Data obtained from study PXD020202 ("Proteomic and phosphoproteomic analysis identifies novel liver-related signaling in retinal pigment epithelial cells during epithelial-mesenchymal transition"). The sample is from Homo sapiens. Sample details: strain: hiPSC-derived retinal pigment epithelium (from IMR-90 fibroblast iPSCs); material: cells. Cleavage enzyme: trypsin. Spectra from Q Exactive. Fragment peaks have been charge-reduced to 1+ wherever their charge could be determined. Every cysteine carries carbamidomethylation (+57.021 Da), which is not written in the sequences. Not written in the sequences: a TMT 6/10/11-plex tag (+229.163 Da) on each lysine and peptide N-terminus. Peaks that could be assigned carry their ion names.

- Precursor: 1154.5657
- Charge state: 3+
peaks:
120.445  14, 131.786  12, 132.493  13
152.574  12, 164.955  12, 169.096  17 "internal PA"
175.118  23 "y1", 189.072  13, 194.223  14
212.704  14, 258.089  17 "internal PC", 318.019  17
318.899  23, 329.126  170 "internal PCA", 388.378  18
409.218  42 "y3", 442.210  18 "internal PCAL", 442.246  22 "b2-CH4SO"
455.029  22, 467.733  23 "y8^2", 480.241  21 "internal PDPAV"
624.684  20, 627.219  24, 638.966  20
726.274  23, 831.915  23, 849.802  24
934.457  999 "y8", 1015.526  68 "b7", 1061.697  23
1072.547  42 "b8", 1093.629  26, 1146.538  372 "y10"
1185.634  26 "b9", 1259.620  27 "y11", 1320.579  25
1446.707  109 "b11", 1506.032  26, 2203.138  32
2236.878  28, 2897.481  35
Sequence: M(ox)EPLGLEGLNM(ox)LSDPCALLPDPAVEESFR
Assignment confidence: 0.90
Lower-ranked matches: nothing close
PTMs: oxidation on M1 and oxidation on M11
Molecular formula: C147[13C]4H242N35[15N]O50S3
Monoisotopic mass: 3460.6767 Da
Share of listed intensity explained: 80%
Backbone bonds with an ion: 9 of 28
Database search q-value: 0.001
Protein match: CREB-regulated transcription coactivator 2 (CRTC2, Q53ET0)
Position in protein: 660-688
Protein's organism: Homo sapiens
Residues the ladder does not order: M1-E7, N10-M11, L12-L18, P20-D21, P22-E26, S27-F28